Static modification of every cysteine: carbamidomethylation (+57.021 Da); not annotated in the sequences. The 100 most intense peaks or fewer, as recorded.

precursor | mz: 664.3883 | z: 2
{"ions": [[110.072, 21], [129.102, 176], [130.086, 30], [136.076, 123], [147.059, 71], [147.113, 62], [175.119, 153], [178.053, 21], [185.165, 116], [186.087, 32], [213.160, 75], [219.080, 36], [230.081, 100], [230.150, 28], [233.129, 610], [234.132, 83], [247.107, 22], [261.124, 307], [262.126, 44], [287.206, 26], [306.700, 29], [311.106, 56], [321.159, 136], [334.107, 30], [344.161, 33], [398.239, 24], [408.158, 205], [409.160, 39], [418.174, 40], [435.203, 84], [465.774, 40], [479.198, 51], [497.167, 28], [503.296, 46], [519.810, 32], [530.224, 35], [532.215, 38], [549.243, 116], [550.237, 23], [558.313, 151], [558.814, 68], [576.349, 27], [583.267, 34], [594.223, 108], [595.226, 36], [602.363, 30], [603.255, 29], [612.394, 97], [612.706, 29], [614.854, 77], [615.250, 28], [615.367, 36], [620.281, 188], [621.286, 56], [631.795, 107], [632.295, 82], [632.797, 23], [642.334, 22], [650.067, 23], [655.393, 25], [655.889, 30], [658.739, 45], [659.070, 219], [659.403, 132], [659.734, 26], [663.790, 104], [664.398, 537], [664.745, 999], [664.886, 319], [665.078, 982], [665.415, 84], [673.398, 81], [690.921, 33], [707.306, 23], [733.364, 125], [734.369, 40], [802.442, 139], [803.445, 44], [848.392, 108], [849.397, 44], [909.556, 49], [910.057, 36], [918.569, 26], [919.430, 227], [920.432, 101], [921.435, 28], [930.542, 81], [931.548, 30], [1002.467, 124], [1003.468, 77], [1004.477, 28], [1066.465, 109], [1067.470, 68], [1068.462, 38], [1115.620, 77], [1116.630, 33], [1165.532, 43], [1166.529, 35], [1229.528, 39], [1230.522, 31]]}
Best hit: VIGQKEAVSAVAR (almost certain)
Mods: none | Elemental formula: C57H102N18O18 | Matched intensity: 13% | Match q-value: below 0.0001 | Protein's organism: Ectocarpus siliculosus | Neutral mass: 1326.762 Da
Fragment assignments:
y1 +R: 175.119
y5: 503.296
y6 +V: 602.363
y7 +A: 673.398
y8 +E: 802.442
y9 +K: 930.542
y9++: 465.774
y11 +GQ: 1115.620
y11++: 558.313
y12++ +I: 614.854
b2 +VI: 213.160
b4 +GQ: 398.239
a2: 185.165
y11++ 13C: 558.814
y8 13C: 803.445
y9 13C: 931.548
y11 13C: 1116.630

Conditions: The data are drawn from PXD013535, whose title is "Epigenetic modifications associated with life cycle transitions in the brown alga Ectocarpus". Source organism: Ectocarpus siliculosus. Recorded for this sample: strain: Ec32; material: histones from isolated nuclei; extract: acid-extracted histones, SDS-PAGE gel band, protease digest. Proteolytic enzyme: trypsin. Mass spectrometer: Q Exactive HF-X. Fragmentation method: HCD.